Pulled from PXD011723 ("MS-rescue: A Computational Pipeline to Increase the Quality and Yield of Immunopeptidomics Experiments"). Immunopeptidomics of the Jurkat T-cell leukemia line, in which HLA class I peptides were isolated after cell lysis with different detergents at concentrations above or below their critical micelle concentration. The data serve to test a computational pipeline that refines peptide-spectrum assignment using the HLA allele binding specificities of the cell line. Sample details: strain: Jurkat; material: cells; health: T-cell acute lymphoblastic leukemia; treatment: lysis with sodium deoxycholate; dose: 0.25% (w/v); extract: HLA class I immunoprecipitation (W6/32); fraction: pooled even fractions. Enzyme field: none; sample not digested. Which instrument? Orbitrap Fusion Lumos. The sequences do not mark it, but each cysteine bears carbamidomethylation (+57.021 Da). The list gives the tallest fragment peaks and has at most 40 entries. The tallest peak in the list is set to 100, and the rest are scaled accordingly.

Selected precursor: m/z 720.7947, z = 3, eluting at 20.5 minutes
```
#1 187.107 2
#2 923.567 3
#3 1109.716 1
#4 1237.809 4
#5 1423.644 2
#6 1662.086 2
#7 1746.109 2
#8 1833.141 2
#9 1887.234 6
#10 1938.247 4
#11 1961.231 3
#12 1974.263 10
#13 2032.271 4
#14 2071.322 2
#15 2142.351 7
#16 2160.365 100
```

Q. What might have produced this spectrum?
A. KAKSPKKAKAAKPKKAPKSPA 0.99

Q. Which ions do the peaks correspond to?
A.
* 187.107 = y2
* 923.567 = y9
* 1746.109 = y17
* 1833.141 = y18
* 1961.231 = y19
* 2032.271 = y20
* 1109.716 = b11
* 1237.809 = b12
* 1662.086 = b16
* 1887.234 = b18
* 1974.263 = b19
* 2071.322 = b20
* 2160.365 = p

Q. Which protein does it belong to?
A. Histone H1.4 (H1-4, P10412), residues 169 to 189.

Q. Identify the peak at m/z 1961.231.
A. Peak at m/z 1961.231, assigned y19: the last 19 residues (KSPKKAKAAKPKKAPKSPA), charge 1+.

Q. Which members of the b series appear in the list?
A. b11, b12, b16, b18, b19 and b20.

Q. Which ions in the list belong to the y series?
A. y2, y9, y17, y18, y19 and y20.